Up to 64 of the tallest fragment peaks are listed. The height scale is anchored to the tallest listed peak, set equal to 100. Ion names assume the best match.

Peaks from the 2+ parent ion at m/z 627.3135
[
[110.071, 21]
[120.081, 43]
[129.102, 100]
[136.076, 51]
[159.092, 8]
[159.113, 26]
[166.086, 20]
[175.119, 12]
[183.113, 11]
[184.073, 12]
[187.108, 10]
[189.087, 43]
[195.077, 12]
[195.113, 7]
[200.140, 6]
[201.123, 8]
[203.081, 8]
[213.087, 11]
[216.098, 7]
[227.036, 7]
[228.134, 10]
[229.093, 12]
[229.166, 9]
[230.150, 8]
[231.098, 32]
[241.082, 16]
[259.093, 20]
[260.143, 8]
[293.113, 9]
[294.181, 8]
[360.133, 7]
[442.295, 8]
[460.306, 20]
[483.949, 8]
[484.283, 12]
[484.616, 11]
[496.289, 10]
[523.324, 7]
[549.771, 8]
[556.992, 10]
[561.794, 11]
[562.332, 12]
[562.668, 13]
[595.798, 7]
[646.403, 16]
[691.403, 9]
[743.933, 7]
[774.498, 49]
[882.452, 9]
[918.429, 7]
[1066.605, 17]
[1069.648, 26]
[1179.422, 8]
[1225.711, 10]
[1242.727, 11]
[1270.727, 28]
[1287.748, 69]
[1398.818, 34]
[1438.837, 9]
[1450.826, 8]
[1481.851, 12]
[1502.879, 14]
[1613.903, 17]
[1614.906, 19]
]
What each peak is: 120.081 immonium F, 231.098 a2, 166.086 y1, 259.093 b2, 241.082 b2-H2O, 882.452 y7, 294.181 y2, 523.324 y4
Candidate: EEINNMKTKF
Estimated probability: 90%
Theoretical neutral mass: 1252.6122 Da
Share of listed intensity explained: 14%
Bond coverage: 5 of 9
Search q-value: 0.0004
Source protein: BRCA1-associated protein (BRAP, Q7Z569)
Residues the ladder does not order: N4-M6, K7-T8

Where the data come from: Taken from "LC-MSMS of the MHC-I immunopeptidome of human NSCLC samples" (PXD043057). Source species: Homo sapiens. Experimental condition: material: lung tumor tissue; clinical group: non-small cell lung carcinoma; extract: MHC class I immunoprecipitation (W6/32), eluted peptides. The samples were not digested with a protease. The spectra were recorded on orbitrap.